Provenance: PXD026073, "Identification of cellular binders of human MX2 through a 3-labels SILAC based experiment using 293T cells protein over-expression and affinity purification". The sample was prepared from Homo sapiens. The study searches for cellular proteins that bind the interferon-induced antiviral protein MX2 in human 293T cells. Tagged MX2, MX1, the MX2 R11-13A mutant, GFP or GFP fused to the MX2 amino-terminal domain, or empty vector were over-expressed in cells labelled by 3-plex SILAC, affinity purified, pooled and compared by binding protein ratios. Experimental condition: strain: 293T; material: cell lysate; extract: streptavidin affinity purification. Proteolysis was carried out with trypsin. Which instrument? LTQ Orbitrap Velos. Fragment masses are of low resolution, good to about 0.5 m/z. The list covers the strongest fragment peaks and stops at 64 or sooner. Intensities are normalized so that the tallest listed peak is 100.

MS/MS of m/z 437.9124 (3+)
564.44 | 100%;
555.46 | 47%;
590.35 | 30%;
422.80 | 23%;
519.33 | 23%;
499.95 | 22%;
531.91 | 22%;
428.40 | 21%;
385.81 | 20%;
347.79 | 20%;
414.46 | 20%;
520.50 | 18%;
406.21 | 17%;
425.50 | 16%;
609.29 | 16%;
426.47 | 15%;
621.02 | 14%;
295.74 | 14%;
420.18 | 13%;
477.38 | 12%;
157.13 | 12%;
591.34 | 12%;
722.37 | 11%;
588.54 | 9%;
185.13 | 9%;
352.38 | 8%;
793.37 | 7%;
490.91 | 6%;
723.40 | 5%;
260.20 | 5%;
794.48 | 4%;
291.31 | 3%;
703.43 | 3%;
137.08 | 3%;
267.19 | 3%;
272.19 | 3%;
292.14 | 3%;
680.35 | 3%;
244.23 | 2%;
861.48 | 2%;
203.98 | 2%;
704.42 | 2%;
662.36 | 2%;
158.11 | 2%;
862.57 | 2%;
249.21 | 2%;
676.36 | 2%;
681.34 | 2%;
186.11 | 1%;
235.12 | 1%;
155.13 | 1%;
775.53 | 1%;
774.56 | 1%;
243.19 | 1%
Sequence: ALEHSALAINHK(+8)
Posterior probability: 0.99
Next best: none
Calculated mass: 1310.7186 Da; Backbone bonds with an ion: 10 of 11; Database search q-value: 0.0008; Measured neutral mass: 1310.715 Da
Fragment assignments:
- y10^2+, 564.44
- y10-H2O^2+, 555.46
- y5, 590.35
- y4, 519.33
- y9^2+, 499.95
- y11^3+, 414.46
- y3, 406.21
- b6, 609.29
- y11^2+, 621.02
- y5^2+, 295.74
- a2, 157.13
- y5 isotope, 591.34
- b7, 722.37
- b2, 185.13
- y6^2+, 352.38
- b8, 793.37
- y9-H2O^2+, 490.91
- b7 isotope, 723.40
- y4^2+, 260.20
- b8 isotope, 794.48
- y6, 703.43
- y1-H2O, 137.08
- y8, 861.48
- y1, 155.13
- y7, 774.56